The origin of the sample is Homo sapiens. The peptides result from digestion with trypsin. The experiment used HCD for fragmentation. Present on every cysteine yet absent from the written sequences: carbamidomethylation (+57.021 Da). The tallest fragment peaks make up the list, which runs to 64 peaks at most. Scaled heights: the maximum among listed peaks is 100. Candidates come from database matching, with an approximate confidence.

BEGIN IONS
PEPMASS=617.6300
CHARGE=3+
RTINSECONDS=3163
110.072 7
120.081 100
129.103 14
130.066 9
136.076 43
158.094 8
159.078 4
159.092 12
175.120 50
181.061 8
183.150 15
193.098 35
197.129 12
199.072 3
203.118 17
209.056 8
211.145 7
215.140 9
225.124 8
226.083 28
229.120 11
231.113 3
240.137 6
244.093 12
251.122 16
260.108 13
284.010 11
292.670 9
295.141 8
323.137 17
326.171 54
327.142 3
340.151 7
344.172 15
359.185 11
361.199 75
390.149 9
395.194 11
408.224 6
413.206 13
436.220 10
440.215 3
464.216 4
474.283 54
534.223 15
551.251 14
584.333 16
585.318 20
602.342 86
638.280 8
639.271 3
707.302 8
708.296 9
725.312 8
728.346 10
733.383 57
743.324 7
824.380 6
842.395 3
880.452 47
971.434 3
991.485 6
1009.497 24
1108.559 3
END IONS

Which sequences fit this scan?
ENPLDSSVEFMQIWR
Est. probability: 99%

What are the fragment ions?
- 120.081: imm F
- 602.342: y4+
- 361.199: y2+
- 733.383: y5+
- 474.283: y3+
- 326.171: PLD internal
- 175.120: y1+
- 880.452: y6+
- 226.083: b2-H2O+
- 1009.497: y7+
- 585.318: y4-NH3+
- 323.137: b3-H2O+
- 584.333: y4-H2O+
- 183.150: PL-CO internal
- 344.172: y2-NH3+
- 551.251: b5-H2O+
- 260.108: MQ internal
- 413.206: PLDS internal
- 244.093: b2+
- 159.092: imm W
- 229.120: LD internal
- 436.220: b4-H2O+
- 638.280: b6-H2O+
- 158.094: y1-NH3+
- 725.312: b7-H2O+
- 211.145: PL internal
- 743.324: b7+
- 991.485: y7-H2O+
- 824.380: b8-H2O+
- 440.215: NPLD internal
- 971.434: b9+
- 842.395: b8+
- 1108.559: y8+

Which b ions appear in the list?
b2, b7, b8 and b9.

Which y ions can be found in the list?
y1, y2, y3, y4, y5, y6, y7 and y8.

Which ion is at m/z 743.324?
It is b7+ at m/z 743.324: the first 7 residues (ENPLDSS), charge 1+.

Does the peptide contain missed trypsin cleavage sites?
It has none.